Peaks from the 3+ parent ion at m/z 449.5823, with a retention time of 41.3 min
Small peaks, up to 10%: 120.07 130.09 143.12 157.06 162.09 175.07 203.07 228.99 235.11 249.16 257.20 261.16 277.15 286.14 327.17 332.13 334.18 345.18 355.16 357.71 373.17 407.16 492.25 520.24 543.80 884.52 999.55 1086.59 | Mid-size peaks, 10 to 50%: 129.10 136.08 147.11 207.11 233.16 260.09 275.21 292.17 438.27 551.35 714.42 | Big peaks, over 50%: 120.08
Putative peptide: IFSDGIYIYKK, confident
Chemical formula: C66H99N13O17
Monoisotopic mass: 1345.7282 Da
Precursor error: -2.3 ppm
Marked peaks:
ion	m/z
imm. F	120.08
imm. Y	136.08
y1-H2O	129.10
y5	714.42
y3	438.27
YK internal	292.17
a2	233.16
SDG internal	260.09
y2	275.21
FS-CO internal	207.11
y4	551.35
y1	147.11
SD internal	203.07
y7	884.52
y8	999.55
IY internal	277.15
IY-CO internal	249.16
y9	1086.59
a5	492.25
SD-CO internal	175.07
y9(2+)	543.80
SDGI internal	373.17
y1-NH3	130.09
FS internal	235.11
b2	261.16
DGI internal	286.14
FSDG internal	407.16
GIY internal	334.18
y2-H2O	257.20
b5	520.24
y5(2+)	357.71

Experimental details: Conditions of this sample: organism: Metallosphaera javensis; material: whole cells; treatment: none (host monoculture). Digested with trypsin. Note that the data were acquired on Orbitrap Exploris 480 with HCD fragmentation.